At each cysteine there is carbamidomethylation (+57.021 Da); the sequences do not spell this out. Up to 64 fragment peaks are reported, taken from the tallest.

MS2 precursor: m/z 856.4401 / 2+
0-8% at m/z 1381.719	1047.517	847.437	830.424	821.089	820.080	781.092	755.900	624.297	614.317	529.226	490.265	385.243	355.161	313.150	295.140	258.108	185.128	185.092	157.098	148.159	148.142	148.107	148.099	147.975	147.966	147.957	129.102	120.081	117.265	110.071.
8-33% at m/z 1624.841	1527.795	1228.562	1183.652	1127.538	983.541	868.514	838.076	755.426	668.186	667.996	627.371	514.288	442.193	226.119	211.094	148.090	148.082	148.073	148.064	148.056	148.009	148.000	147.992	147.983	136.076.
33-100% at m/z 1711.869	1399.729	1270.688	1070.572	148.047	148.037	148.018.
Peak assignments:
- y1, 185.128
- y3, 385.243
- y4, 514.288
- y5, 627.371
- y7, 755.426
- y8, 868.514
- y9, 983.541
- y10, 1070.572
- y11, 1183.652
- y12, 1270.688
- y13, 1399.729
- y14, 1527.795
- y15, 1624.841
- b2, 185.092
- b3, 313.150
- b4, 442.193
- b5, 529.226
- y13-18, 1381.719
- b3-18, 295.140
- b6-18, 624.297
- a2, 157.098
- precursor-18^2, 847.437
- precursor, 1711.869
- internal PQ, 226.119
- internal QE, 258.108
- internal PQE, 355.161
Peptide candidates:
#1 SPQESLSDLGAIESLR(+10.01)	99%
Modified residues: a heavy SILAC label on R16; Precursor mass error: -0.4 ppm; Explained intensity: 54%; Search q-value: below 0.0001; Source protein: Syndetin (VPS50, Q96JG6); Protein's organism: Homo sapiens; Observed mass: 1710.866 Da; Order taken from the database: G10-A11, S14-L15

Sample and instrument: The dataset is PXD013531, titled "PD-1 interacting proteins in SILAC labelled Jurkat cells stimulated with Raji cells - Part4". Species of origin: Homo sapiens. Digestion: trypsin. The peptides were measured on Orbitrap Fusion Lumos. Fragment peaks have been charge-reduced to 1+ wherever their charge could be determined.